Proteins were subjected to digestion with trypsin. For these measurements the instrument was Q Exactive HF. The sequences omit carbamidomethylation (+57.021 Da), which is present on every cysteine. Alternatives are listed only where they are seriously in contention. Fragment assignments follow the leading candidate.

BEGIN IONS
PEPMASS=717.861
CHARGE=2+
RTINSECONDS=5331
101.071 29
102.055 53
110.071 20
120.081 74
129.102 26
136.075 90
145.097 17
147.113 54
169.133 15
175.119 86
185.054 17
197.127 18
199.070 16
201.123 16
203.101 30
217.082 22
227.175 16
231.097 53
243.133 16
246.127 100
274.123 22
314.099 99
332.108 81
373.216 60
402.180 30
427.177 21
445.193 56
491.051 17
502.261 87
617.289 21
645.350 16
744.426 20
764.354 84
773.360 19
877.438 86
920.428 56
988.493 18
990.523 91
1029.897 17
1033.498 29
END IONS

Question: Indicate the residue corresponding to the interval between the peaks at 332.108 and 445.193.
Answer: The gap comes to 113.085. The residue that fits is leucine or isoleucine (L/I), residue mass 113.084.

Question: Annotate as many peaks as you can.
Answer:
y1: 175.119
y3: 373.216
y4: 502.261
y5: 617.289
y6: 764.354
y7: 877.438
y8: 990.523
b3: 332.108
b4: 445.193
b2-18: 185.054
b3-18: 314.099
b4-18: 427.177
SE-18 internal: 199.070
SE internal: 217.082
IL internal: 227.175
EI internal: 243.133
imm(E): 102.055
imm(F): 120.081

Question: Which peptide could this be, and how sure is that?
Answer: DSEILIFDEPTR
Certainty: firm, 98%